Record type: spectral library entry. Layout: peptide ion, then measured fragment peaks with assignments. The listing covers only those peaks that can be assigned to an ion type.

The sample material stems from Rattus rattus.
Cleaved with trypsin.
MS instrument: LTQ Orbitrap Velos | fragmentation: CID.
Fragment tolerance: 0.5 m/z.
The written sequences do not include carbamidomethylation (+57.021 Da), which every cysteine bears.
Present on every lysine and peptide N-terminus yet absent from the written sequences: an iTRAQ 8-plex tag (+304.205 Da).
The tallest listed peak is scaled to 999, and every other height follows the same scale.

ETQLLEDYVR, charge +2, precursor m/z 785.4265
420.33 70 y3-NH3
434.33 583 b1
435.32 77 b1 isotope
437.35 979 y3
438.31 184 y3 isotope
517.38 114 b2-H2O
535.31 171 b2 or y4-NH3
552.33 418 y4
553.31 94 y4 isotope
645.41 125 b3-H2O
663.45 602 b3
664.45 140 b3 isotope
681.43 237 y5
682.45 72 y5 isotope
748.55 144 a4
758.39 88 b4-H2O
794.50 273 y6
795.51 84 y6 isotope
889.63 322 b5
890.62 98 b5 isotope
907.58 370 y7
908.58 111 y7 isotope
1017.56 94 y8-H2O
1018.63 486 b6
1019.63 202 b6 isotope
1035.65 228 y8
1036.62 109 y8 isotope
1115.68 88 b7-H2O
1133.66 905 b7
1134.67 432 b7 isotope
1136.64 999 y9
1137.65 615 y9 isotope
1296.66 146 b8
1297.67 76 b8 isotope
1395.75 91 b9
1396.72 82 b9 isotope
How sure: 99%

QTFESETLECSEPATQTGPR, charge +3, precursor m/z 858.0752
329.24 59 y3
414.44 94 y8 2+
430.33 86 y4
433.32 87 b1
558.30 76 y5
602.54 29 y11 2+
659.39 87 y6
681.48 55 b3
685.62 135 b9 2+
730.53 29 y7
827.47 999 y8
828.48 429 y8 isotope
938.51 32 y9-H2O
956.51 97 y9
957.67 103 b14 2+
1008.21 48 b15 2+
1025.53 49 y10-H2O
1026.55 123 b6
1027.53 61 b6 isotope
1043.57 83 y10
1044.54 35 y10 isotope
1109.55 71 b7-H2O
1122.81 145 b17 2+
1127.54 111 b7
1128.62 40 b7 isotope
1151.22 50 b18 2+
1203.49 48 y11
1204.60 38 y11 isotope
1240.59 132 b8
1241.60 97 b8 isotope
1369.62 138 b9
1370.65 108 b9 isotope
1745.67 143 b12
1746.69 97 b12 isotope
How sure: 99%

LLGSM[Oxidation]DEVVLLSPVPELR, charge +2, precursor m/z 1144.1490
418.36 634 b1
514.30 215 y4
531.37 318 b2
588.46 130 b3
710.50 424 y6
711.50 165 y6 isotope
797.57 999 y7
798.59 448 y7 isotope
910.63 440 y8
911.62 195 y8 isotope
937.62 238 b6
938.57 95 b6 isotope
1023.75 548 y9
1024.71 256 y9 isotope
1066.60 101 b7
1122.83 107 y10
1165.67 181 b8
1221.84 191 y11
1222.80 139 y11 isotope
1264.65 308 b9
1265.70 191 b9 isotope
1350.81 518 y12
1351.81 400 y12 isotope
1377.78 283 b10
1378.81 150 b10 isotope
1465.86 98 y13
1490.87 442 b11
1491.86 304 b11 isotope
1549.96 130 a12
1577.88 152 b12
1756.92 340 y16
1757.96 274 y16 isotope
1773.98 126 b14
1775.12 86 b14 isotope
1870.05 279 y17
How sure: 99%

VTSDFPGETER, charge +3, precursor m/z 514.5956
304.26 61 y2
335.95 106 y6-H2O 2+
344.92 999 y6 2+
354.40 87 b4 2+
404.42 248 b1
405.34 99 y3
418.52 187 y7 2+
427.94 233 b5 2+
487.47 81 b2-H2O
488.40 20 b2-H2O isotope
534.29 61 y4
591.34 306 y5
670.40 69 y6-H2O
671.46 29 y6-H2O isotope
688.43 970 y6
689.41 289 y6 isotope
707.47 647 b4
708.46 139 b4 isotope
835.46 57 y7
854.56 511 b5
855.53 158 b5 isotope
How sure: 99%